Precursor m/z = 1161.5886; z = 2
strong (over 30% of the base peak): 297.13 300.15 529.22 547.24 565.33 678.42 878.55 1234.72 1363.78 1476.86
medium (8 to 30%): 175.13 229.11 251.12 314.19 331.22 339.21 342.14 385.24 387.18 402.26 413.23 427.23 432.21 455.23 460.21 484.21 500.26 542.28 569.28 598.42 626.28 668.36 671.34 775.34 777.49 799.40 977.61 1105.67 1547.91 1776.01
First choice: [-17.0265]-QGQYSPMAIEEQVTVIYAGVR, confident
Formula: C103H160N26O33S; Calculated mass: 2321.1362 Da; Precursor mass error: +11.4 ppm; Share of listed intensity explained: 72%; Bond coverage: 16 of 20; Observed mass: 2321.163 Da; Order not shown by the fragments: Q1-Q3, P6-M7, G19-V20
Assignments:
297.13 → b3
529.22 → b5-H2O
678.42 → y6
1363.78 → y12
565.33 → y5
878.55 → y8
547.24 → b5
1476.86 → y13
1234.72 → y11
1105.67 → y10
1776.01 → y16
626.28 → b6-H2O
1547.91 → y14
402.26 → y4
777.49 → y7
977.61 → y9
385.24 → y4-NH3
460.21 → b4
331.22 → y3
775.34 → b7
432.21 → a4
314.19 → y3-NH3
175.13 → y1

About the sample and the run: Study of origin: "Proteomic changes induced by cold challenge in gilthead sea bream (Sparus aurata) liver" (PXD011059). The biological material was derived from Sparus aurata. The sample: material: liver (pool of three fish); time: t2 (end of 4-week cold maintenance at 11 °C); medium: experimental feed formulation; setting: recirculating aquaculture system tanks; extract: urea/thiourea/CHAPS protein extract, filter-aided tryptic digest. The proteins had been digested by trypsin. Run on Q-Tof Ultima. Fragments were measured at unit resolution, so match them within 0.5 m/z.